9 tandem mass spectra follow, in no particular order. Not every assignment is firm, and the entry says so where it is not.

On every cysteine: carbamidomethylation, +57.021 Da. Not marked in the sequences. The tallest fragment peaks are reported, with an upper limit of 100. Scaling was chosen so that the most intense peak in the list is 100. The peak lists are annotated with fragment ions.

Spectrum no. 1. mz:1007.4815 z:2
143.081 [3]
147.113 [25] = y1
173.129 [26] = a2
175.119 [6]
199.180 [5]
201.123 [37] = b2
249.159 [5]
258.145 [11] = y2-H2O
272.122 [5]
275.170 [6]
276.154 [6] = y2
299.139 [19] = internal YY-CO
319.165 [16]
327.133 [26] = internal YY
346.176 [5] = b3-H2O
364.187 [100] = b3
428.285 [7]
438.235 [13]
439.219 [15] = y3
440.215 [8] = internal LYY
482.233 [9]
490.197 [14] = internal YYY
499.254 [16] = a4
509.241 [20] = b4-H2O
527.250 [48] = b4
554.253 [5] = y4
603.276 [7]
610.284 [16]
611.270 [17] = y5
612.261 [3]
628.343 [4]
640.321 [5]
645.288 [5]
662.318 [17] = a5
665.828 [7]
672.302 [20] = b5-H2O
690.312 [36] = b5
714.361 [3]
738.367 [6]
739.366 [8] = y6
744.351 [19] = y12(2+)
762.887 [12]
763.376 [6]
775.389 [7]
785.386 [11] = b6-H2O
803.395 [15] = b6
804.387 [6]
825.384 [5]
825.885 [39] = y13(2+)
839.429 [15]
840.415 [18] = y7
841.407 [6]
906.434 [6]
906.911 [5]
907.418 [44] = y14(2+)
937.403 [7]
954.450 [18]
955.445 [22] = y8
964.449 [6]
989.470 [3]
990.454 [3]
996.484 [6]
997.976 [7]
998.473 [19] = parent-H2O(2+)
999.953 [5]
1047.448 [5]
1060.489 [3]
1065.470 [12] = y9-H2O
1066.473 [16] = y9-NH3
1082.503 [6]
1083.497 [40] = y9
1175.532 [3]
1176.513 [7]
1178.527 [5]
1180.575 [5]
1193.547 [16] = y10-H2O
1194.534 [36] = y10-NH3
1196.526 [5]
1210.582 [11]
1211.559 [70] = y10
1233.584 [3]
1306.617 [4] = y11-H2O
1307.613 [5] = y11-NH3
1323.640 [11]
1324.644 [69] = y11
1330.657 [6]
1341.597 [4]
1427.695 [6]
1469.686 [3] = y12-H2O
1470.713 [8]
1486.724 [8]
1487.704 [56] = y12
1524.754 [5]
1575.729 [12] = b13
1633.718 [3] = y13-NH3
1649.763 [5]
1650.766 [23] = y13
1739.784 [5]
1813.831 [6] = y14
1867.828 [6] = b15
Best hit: SLYYYIQQDTKGDYQ(+0.98)K (prob. 0.80); SLYYYIQQ(+0.98)DTKGDYQK (prob. 0.20)

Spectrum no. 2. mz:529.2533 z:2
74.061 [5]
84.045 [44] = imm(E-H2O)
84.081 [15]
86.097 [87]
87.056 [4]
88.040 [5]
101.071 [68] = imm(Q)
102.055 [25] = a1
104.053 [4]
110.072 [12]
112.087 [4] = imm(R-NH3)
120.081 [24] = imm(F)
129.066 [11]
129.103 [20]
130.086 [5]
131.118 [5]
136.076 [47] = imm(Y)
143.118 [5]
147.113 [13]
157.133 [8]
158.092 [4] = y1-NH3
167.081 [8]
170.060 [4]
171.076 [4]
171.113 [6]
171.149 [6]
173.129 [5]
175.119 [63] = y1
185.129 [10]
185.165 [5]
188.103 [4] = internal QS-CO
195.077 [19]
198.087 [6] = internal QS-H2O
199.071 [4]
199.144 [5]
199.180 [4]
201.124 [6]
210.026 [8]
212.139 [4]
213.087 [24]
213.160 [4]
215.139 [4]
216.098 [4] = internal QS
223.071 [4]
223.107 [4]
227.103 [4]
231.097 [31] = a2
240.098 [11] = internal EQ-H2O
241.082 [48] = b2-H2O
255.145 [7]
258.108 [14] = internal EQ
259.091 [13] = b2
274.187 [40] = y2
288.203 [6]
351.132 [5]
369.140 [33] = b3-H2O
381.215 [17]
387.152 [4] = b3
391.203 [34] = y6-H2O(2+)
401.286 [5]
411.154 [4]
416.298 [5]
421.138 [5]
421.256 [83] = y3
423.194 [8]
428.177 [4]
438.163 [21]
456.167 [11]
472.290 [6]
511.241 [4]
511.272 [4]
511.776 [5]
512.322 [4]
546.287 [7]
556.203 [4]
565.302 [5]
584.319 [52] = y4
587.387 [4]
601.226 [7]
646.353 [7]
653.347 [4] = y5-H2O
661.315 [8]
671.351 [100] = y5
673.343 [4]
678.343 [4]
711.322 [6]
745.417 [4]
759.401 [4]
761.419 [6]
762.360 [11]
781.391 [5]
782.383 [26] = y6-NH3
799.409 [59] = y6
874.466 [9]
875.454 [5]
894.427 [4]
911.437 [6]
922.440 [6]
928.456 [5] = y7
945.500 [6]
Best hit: Q(+0.98)EQSYFVR (prob. 0.98)

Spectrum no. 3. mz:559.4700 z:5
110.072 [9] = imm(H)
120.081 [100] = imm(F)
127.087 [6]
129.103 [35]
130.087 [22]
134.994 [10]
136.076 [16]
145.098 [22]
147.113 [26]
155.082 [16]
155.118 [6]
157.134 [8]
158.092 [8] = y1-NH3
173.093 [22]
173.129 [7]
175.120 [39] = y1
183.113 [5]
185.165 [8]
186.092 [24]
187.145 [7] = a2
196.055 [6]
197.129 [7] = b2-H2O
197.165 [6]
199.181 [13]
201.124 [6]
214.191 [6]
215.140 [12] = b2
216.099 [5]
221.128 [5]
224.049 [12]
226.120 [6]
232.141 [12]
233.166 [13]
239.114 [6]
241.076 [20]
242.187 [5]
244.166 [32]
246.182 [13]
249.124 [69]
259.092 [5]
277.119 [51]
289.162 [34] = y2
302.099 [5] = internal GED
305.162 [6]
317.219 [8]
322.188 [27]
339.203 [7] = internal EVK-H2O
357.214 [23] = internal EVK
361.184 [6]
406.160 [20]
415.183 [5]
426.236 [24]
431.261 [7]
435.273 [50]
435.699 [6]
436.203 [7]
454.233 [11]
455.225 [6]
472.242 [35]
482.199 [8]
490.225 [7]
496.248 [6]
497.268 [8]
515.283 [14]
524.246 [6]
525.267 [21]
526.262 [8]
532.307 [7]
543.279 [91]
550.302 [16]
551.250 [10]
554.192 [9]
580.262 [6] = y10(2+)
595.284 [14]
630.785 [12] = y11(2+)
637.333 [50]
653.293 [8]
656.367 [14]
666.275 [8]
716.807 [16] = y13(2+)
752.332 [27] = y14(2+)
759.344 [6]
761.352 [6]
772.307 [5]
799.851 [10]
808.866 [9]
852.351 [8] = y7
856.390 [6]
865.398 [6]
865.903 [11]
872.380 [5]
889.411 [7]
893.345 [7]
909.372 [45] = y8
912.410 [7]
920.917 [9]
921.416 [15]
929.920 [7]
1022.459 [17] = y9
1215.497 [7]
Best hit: TIDDGIFEVKATAGDTHLGGEDFDNR (prob. 0.90)

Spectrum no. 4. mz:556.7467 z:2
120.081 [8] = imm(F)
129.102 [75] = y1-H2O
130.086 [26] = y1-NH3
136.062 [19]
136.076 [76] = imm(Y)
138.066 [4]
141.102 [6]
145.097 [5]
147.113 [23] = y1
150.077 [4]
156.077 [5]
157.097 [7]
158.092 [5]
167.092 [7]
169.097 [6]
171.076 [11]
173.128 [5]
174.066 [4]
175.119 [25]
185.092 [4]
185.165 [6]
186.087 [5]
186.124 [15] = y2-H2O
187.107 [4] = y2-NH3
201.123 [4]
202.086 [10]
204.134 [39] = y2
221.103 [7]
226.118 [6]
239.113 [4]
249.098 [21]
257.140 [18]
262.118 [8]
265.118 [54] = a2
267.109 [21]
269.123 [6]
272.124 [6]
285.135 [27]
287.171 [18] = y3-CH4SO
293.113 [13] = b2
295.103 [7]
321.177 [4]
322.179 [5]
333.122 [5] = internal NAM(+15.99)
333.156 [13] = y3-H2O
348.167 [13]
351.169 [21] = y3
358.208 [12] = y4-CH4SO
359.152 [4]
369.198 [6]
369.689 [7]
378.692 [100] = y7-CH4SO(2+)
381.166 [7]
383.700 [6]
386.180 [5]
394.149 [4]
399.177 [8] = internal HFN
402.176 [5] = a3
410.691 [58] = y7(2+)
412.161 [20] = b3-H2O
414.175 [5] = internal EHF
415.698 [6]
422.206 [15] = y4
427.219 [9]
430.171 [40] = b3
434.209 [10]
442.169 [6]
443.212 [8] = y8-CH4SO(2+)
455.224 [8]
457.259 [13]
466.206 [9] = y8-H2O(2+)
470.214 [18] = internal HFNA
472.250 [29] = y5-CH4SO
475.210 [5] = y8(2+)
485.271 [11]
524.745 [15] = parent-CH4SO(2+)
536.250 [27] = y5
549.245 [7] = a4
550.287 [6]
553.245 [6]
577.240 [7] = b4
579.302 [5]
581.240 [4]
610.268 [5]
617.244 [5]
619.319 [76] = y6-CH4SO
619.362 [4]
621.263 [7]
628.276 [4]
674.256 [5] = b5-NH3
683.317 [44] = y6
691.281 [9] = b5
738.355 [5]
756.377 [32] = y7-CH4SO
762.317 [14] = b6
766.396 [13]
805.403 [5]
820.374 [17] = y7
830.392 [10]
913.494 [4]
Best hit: YEHFNAM(+15.99)GK (prob. 0.99)

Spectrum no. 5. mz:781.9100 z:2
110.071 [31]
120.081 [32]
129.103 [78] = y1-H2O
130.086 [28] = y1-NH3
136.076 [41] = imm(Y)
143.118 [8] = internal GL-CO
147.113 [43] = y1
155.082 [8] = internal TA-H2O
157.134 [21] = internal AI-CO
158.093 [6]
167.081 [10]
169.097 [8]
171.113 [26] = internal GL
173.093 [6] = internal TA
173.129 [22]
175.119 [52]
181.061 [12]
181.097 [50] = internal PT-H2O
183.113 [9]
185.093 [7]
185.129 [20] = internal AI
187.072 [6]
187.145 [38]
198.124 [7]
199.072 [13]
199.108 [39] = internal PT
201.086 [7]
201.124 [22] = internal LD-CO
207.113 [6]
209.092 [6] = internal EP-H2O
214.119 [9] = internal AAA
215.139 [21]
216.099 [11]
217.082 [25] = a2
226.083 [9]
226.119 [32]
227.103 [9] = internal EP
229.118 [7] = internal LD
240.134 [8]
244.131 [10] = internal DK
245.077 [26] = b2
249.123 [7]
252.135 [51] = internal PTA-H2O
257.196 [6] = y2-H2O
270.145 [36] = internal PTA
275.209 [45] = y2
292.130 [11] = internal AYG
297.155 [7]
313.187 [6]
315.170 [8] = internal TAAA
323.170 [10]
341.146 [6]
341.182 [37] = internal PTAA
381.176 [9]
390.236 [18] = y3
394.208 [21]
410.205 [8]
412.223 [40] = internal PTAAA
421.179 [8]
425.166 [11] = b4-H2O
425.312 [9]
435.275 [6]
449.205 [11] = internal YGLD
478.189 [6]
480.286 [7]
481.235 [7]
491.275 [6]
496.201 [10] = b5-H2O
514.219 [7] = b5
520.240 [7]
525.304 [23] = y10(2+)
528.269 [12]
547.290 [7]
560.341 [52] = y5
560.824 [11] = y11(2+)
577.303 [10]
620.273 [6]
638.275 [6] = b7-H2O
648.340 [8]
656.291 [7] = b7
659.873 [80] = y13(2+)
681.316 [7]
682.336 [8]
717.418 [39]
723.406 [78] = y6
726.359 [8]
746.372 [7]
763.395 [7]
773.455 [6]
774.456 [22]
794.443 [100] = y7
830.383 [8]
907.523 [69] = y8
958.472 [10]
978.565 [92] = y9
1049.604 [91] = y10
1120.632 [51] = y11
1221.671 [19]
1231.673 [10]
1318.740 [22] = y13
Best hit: N(+0.98)EPTAAAIAYGLDKK (prob. 0.99)

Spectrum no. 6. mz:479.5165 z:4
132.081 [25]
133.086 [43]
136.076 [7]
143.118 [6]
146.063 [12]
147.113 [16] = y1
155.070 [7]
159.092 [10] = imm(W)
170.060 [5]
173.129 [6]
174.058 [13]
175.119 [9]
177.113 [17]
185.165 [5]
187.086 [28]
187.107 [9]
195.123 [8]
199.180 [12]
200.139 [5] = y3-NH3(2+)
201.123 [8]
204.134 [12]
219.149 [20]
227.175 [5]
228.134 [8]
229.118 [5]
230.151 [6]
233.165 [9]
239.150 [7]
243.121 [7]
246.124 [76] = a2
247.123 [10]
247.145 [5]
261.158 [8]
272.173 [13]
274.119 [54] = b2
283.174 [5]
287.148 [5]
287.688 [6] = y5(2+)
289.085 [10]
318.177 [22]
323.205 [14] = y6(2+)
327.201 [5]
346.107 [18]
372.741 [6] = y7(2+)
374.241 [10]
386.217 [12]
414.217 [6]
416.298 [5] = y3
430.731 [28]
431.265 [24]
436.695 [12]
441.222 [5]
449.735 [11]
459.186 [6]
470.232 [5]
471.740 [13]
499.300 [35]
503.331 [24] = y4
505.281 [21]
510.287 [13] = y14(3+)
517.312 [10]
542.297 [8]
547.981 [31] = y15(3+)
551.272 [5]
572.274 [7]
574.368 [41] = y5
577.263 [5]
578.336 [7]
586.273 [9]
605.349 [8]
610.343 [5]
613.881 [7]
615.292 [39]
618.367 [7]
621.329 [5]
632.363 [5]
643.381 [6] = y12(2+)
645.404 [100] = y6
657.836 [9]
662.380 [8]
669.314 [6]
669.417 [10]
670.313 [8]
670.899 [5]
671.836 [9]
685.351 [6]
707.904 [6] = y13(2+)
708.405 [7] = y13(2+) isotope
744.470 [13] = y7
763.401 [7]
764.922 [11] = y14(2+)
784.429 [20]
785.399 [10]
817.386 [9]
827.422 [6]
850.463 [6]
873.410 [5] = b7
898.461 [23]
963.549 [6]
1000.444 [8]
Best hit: SWINEKDINAVAASLRK (prob. 0.99)

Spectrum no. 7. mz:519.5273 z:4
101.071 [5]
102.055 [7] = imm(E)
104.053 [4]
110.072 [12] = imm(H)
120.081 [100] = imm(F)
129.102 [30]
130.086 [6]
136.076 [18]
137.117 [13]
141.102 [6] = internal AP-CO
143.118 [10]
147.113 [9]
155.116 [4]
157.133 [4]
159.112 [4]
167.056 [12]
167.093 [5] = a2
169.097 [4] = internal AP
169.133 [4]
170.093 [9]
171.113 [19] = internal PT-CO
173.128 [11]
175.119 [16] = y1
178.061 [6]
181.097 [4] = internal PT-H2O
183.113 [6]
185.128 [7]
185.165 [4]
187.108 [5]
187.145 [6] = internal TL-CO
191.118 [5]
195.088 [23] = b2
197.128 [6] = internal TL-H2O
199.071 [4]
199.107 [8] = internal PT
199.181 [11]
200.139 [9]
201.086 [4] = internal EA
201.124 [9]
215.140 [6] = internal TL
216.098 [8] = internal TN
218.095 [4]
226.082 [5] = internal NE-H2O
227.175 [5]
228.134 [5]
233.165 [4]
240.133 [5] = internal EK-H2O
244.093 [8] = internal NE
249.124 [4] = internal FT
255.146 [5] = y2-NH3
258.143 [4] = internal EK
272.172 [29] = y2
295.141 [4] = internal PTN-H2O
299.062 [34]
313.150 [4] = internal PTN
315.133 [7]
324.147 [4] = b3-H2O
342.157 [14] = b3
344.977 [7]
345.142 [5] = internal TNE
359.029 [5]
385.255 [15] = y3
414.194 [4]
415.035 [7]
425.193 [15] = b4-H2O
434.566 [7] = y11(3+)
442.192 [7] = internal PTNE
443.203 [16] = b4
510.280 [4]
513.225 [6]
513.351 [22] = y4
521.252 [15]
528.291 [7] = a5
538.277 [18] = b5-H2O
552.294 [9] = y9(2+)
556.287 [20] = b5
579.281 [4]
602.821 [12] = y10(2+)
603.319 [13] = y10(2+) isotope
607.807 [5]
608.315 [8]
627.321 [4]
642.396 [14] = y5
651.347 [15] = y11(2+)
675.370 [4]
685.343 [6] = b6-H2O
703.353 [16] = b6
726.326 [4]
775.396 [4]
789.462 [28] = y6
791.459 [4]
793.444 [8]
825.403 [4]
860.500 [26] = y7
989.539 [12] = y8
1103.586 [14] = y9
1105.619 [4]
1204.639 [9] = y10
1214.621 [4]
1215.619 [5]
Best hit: GHFTLFAPTNEAFEKLPR (prob. 0.99)

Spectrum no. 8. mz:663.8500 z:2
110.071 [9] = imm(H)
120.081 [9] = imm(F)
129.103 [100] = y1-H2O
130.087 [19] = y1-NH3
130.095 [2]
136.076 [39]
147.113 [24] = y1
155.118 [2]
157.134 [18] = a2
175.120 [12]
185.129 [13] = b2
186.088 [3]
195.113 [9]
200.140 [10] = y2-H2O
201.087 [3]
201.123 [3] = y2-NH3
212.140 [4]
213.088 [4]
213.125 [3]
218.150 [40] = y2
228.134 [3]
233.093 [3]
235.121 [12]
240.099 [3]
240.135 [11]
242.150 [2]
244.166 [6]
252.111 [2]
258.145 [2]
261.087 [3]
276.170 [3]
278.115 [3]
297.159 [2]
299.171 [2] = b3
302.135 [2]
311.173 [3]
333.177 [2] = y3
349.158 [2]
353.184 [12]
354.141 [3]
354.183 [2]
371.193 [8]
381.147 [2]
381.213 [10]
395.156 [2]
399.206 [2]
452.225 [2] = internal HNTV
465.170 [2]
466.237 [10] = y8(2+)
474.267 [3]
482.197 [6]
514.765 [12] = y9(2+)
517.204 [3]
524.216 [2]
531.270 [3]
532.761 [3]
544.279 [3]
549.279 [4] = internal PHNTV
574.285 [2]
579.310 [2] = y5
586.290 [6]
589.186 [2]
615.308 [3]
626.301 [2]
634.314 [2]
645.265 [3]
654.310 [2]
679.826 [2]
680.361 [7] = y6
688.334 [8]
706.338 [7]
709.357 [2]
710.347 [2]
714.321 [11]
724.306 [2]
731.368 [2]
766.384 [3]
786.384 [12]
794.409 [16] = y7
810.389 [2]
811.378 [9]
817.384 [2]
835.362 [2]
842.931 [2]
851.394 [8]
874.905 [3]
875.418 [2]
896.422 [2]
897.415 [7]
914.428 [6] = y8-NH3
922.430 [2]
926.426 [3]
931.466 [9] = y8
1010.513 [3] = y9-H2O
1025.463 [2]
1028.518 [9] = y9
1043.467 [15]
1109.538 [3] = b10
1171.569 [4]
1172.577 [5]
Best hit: ALNPHNTVFDAK (prob. 0.90)
Likely co-fragmented peptide: YNEAYNYYTK (2+, m/z 664.79): b2 278.115, y4 574.285, y5 688.334, y6 851.394, y7 922.430

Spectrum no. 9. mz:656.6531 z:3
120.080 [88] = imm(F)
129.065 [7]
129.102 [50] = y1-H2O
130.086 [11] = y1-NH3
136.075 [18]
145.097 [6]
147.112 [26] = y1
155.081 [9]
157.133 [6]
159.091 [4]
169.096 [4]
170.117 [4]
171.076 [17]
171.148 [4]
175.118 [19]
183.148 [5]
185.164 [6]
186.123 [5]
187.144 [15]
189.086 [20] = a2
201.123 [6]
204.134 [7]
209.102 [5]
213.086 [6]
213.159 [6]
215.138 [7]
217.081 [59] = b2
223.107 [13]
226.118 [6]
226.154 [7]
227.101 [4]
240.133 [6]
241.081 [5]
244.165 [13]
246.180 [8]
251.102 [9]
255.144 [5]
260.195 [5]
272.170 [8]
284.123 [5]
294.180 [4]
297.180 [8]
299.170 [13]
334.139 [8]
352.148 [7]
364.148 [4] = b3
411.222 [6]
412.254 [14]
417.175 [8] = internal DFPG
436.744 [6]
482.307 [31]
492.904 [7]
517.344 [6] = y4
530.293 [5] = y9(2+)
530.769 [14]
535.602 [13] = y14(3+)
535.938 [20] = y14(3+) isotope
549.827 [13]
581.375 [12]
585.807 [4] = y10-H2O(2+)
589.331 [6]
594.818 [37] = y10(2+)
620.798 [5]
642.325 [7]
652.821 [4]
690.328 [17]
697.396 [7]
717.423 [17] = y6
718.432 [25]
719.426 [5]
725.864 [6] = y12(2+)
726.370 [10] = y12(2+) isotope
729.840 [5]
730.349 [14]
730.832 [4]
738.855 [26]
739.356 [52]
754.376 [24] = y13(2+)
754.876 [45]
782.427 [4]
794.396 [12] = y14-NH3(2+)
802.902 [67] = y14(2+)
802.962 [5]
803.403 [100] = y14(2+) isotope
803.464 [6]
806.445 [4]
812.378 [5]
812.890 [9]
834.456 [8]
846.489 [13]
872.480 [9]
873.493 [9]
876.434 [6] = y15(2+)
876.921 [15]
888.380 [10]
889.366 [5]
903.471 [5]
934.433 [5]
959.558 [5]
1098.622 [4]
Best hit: TDFPGFDERADAETLRK (prob. 0.99)

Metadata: The sample under study is from Homo sapiens. Fragmentation technique: HCD.